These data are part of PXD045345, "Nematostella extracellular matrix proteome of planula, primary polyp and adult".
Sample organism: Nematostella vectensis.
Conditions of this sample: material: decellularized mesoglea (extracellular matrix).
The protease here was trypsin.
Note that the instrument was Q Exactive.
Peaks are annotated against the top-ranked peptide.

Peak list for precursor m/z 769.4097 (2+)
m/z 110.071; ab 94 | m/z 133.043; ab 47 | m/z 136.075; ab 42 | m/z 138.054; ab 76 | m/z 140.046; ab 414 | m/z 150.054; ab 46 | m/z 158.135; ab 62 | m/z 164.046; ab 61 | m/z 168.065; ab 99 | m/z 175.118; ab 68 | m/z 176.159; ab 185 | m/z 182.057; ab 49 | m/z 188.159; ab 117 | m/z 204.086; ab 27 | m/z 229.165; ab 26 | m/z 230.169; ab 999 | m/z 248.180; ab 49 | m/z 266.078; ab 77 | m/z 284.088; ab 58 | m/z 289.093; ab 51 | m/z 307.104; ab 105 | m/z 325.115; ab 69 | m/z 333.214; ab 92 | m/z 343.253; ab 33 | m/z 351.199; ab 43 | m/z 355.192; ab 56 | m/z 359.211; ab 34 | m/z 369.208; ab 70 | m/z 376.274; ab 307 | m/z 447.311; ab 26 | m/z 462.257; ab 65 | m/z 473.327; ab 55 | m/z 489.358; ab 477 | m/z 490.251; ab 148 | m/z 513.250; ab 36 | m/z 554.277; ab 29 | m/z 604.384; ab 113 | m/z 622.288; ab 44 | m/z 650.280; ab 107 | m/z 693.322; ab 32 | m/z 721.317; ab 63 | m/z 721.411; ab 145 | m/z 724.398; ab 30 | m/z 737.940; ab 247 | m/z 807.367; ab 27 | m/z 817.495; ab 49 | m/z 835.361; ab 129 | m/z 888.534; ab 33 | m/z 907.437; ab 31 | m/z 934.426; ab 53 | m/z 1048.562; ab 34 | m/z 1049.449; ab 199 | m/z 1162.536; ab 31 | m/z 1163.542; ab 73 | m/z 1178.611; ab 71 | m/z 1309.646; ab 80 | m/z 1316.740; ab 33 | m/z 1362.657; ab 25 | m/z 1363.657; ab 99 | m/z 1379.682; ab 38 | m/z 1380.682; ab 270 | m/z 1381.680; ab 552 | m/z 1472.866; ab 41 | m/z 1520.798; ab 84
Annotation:
- 376.274: y1 +K(+229.16)
- 489.358: y2 +L
- 604.384: y3 +D
- 817.495: y5 +NV
- 888.534: y6 +A
- 1048.562: y7 +C(+57.02)
- 490.251: b2 +(+229.16)-ME
- 650.280: b3 +C(+57.02)
- 721.317: b4 +A
- 835.361: b5 +N
- 934.426: b6 +V
- 1049.449: b7 +D
- 1162.536: b8 +L
- 333.214: a1
- 462.257: a2
- 622.288: a3
- 693.322: a4
- 807.367: a5
- 133.043: imm(C(cam))
- 230.169: tag ion
Call: (+229.16)-MEC(+57.02)ANVDLK(+229.16) - confident, 99%
Calculated mass: 1536.8046 Da
Intensity explained: 43%
Cleavages seen: 7 of 8
Protein match: PX domain-containing protein (NEMVEDRAFT_v1g87802, A7RNQ3)
Residues: 315-323
Order not fixed by the main ion series: M1-E2